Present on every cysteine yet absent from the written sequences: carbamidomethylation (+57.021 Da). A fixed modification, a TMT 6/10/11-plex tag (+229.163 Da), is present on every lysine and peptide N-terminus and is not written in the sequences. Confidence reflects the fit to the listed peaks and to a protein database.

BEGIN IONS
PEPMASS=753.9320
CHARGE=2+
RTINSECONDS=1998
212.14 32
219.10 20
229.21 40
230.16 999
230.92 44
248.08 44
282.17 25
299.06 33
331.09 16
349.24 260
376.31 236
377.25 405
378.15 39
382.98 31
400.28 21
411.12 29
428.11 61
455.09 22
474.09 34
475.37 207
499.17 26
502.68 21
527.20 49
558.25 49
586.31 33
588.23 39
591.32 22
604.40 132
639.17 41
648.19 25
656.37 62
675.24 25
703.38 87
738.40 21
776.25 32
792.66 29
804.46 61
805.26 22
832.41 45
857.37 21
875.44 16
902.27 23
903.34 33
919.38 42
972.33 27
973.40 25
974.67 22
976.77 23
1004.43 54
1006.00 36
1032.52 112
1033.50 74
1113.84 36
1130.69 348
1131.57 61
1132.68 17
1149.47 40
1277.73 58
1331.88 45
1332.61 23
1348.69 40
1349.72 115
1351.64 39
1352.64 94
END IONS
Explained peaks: 376.31 = y1, 475.37 = y2, 604.40 = y3, 703.38 = y4, 832.41 = y5, 1130.69 = y8, 377.25 = b1, 588.23 = b3, 675.24 = b4, 804.46 = b5, 903.34 = b6, 1032.52 = b7, 1131.57 = b8, 586.31 = y3-H2O, 349.24 = a1, 875.44 = a6, 378.15 = b1 M+1, 1132.68 = b8 M+1
Suggested sequence: FPNSEVEVK
Posterior probability: 99%
Competing matches: -
Calculated monoisotopic mass: 1505.8495 Da; Precursor mass error: -0.1 ppm; Matched intensity: 45%; Bonds covered: 7 of 8; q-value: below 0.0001

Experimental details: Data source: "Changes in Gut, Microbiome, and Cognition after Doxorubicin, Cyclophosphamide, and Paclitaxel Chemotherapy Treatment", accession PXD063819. The sample material stems from Mus musculus. Cleaved with trypsin. Data acquired on Orbitrap Eclipse. Low-resolution MS/MS; allow 0.5 m/z on fragment masses.